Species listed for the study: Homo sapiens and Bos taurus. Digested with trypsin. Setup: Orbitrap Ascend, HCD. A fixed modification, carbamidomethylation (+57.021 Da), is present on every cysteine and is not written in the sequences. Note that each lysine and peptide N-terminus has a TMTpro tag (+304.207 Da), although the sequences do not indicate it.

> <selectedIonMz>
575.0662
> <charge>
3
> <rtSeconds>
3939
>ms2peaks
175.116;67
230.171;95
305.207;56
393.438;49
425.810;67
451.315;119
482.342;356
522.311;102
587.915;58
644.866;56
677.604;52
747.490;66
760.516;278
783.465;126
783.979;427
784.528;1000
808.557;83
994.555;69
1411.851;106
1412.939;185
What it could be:
1. LKIPLVK (prob. 0.80)
Peak annotations:
425.810  b2++
451.315  y1
482.342  b3++
760.516  y4